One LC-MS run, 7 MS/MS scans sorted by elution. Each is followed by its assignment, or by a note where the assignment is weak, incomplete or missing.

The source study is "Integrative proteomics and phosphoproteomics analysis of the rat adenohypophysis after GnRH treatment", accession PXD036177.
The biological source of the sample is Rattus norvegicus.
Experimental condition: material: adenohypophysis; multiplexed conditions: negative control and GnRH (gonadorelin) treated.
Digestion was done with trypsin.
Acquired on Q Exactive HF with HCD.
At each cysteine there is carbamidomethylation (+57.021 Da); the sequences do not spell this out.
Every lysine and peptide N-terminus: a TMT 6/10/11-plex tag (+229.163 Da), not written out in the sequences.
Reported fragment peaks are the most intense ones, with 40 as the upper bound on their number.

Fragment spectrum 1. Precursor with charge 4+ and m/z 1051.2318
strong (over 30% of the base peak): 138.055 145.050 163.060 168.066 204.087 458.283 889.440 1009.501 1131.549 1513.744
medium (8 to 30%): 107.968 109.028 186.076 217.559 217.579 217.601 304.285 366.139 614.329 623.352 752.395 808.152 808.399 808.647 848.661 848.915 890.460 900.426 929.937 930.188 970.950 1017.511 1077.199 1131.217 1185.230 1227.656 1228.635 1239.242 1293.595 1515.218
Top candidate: LDCRHEN[+1378.4757]NTNLPIQHEFSLTR (strong)
Monoisotopic mass: 4200.8842 Da
Taxon: Rattus norvegicus
Observed mass: 4200.898 Da
Annotated peaks: 138.055 [HexNAc fragment], 168.066 [HexNAc-2H2O], 186.076 [HexNAc-H2O], 204.087 [HexNAc], 366.139 [HexHexNAc], 458.283 [b2], 614.329 [y10++], 623.352 [y5], 752.395 [y6], 808.152 [Y2++++], 808.399 [Y2++++ isotope], 808.647 [Y2++++ 2nd isotope], 848.661 [Y3++++], 848.915 [Y3++++ isotope], 1009.501 [Y1+++], 1017.511 [y8], 1077.199 [Y2+++], 1131.217 [Y3+++], 1131.549 [Y3+++ isotope], 1185.230 [Y4+++], 1227.656 [y10], 1239.242 [Y5+++], 1513.744 [Y1++]

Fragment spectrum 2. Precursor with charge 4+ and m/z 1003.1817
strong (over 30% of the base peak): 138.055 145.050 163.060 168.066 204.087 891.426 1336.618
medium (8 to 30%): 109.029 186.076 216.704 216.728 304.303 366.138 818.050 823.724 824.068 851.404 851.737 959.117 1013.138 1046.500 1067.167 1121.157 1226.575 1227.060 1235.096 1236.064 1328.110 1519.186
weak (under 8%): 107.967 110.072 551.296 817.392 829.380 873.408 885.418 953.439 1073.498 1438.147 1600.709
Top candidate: YEFCPFHN[+1540.5285]VTQHEQTFR (strong)
Monoisotopic mass: 4008.6820 Da
Observed mass: 4008.698 Da
Annotated peaks: 110.072 [imm(H)], 138.055 [HexNAc fragment], 168.066 [HexNAc-2H2O], 186.076 [HexNAc-H2O], 204.087 [HexNAc], 366.138 [HexHexNAc], 551.296 [y4], 817.392 [y6], 823.724 [Y0+++], 829.380 [b4], 891.426 [Y1+++], 959.117 [Y2+++], 1013.138 [Y3+++], 1046.500 [y8], 1067.167 [Y4+++], 1073.498 [b6], 1121.157 [Y5+++], 1235.096 [Y0++], 1336.618 [Y1++], 1438.147 [Y2++], 1519.186 [Y3++]

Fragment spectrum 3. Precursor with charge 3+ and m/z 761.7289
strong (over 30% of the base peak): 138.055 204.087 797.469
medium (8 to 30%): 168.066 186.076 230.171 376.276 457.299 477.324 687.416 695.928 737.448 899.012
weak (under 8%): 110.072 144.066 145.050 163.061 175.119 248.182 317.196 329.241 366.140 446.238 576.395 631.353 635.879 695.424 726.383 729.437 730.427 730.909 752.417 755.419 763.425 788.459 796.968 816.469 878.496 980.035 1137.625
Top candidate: VQPFN[+892.3172]VTK (strong)
Monoisotopic mass: 2282.1558 Da
Taxon: Rattus norvegicus
Observed mass: 2282.165 Da
Annotated peaks: 138.055 [HexNAc fragment], 144.066 [HexNAc fragment], 168.066 [HexNAc-2H2O], 186.076 [HexNAc-H2O], 204.087 [HexNAc], 230.171 [whole tag], 329.241 [b1], 366.140 [HexHexNAc], 376.276 [y1], 457.299 [b2], 477.324 [y2], 576.395 [y3], 695.928 [Y0++], 797.469 [Y1++], 899.012 [Y2++], 980.035 [Y3++]

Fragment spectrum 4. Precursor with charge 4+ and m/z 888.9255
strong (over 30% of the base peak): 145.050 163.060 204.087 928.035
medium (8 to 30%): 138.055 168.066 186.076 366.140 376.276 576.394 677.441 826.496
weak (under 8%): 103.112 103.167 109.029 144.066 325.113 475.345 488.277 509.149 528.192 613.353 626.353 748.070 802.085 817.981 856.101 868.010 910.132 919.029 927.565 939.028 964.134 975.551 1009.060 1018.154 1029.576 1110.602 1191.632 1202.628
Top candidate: VFGSQNLTTVK carrying about 1899 Da of N-glycan of unsettled composition, taking the precursor as the M+2 isotope peak (strong)
Observed mass: 3551.673 Da
Annotated peaks: 138.055 [HexNAc fragment], 144.066 [HexNAc fragment], 168.066 [HexNAc-2H2O], 186.076 [HexNAc-H2O], 204.087 [HexNAc], 366.140 [HexHexNAc], 376.276 [y1], 475.345 [y2], 528.192 [Hex2HexNAc], 576.394 [y3], 677.441 [y4], 826.496 [Y0++], 928.035 [Y1++], 975.551 [b7], 1029.576 [Y2++], 1110.602 [Y3++], 1191.632 [Y4++]

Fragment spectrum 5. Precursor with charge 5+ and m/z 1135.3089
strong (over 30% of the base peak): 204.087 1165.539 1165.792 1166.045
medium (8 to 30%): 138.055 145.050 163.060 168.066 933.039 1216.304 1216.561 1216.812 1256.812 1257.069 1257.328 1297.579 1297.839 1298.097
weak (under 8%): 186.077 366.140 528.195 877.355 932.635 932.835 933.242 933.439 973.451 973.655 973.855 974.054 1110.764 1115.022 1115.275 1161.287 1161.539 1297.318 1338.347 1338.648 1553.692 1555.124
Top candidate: unassigned
Observed mass: 5671.508 Da

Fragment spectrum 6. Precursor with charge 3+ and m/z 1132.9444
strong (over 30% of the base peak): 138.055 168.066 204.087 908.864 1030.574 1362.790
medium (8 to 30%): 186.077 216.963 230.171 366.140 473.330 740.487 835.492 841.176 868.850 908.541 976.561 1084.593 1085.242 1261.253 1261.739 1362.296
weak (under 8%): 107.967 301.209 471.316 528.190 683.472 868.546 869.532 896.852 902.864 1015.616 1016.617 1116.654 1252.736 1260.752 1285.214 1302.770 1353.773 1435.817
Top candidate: AVAYGEKNLTFQGPLPK, glycosylated (about 876 Da of glycan, composition uncertain) (strong)
Observed mass: 3395.811 Da
Annotated peaks: 138.055 [HexNAc fragment], 168.066 [HexNAc-2H2O], 186.077 [HexNAc-H2O], 204.087 [HexNAc], 230.171 [whole tag], 301.209 [b1], 366.140 [HexHexNAc], 471.316 [b3], 473.330 [y2], 528.190 [Hex2HexNAc], 683.472 [y4], 740.487 [y5], 868.546 [y6], 908.541 [Y1+++], 1015.616 [y7], 1016.617 [y7 isotope], 1116.654 [y8], 1260.752 [Y0++], 1362.296 [Y1++]

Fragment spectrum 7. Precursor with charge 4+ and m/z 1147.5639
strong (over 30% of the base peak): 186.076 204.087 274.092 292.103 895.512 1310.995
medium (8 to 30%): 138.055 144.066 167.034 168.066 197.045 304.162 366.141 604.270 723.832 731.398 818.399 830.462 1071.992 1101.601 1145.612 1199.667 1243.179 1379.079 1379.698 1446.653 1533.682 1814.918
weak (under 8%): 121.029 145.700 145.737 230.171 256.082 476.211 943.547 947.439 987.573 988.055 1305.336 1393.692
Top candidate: CVLEVISDSLSKPSPMPVSPECLETLQGDER with O-linked sugar of composition HexNAc1Hex1NeuAc1 (+656.228 Da) (unlocalised) (strong)
Observed mass: 4586.226 Da
Annotated peaks: 138.055 [HexNAc fragment], 144.066 [HexNAc fragment], 168.066 [HexNAc-2H2O], 186.076 [HexNAc-H2O], 204.087 [HexNAc], 230.171 [whole tag], 274.092 [NeuAc-H2O], 292.103 [NeuAc], 304.162 [y2], 366.141 [HexHexNAc], 476.211 [y4], 604.270 [y5], 723.832 [y12++], 731.398 [b4], 818.399 [y7], 830.462 [b5], 895.512 [b12++], 943.547 [b6], 947.439 [y8], 1101.601 [b16++], 1145.612 [b8], 1199.667 [b18++], 1243.179 [b19++], 1310.995 [Y0+++], 1393.692 [y23++], 1446.653 [y12], 1533.682 [y13]